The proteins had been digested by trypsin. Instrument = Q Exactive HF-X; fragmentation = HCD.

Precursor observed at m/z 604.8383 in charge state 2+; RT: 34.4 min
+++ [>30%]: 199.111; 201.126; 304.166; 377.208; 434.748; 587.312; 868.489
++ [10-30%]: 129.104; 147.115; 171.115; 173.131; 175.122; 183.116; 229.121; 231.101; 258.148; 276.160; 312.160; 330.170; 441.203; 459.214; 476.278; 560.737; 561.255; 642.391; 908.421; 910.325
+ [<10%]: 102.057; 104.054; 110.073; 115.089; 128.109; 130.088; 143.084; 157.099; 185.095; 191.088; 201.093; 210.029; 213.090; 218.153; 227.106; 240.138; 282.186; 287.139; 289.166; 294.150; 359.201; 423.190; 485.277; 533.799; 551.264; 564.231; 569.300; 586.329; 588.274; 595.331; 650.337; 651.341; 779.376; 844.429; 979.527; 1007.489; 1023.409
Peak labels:
147.115,y1
218.153,y2
642.391,y6
868.489,y8
434.748,y8++
485.277,y9++
533.799,y10++
143.084,b2
240.138,b3
129.104,y1-H2O
130.088,y1-NH3
201.126,y2-NH3
330.170,y3-NH3
115.089,a2
651.341,int. PEPVVE
102.057,immonium E
Proposed peptide: AAPTPEPVVEAK [almost certain, 99%]
Modifications: none
Chemical formula: C54H89N13O18
Bond coverage: 6 of 11
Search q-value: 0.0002
Measured neutral mass: 1207.662 Da
Order not shown by the fragments: P5-E6, P7-E10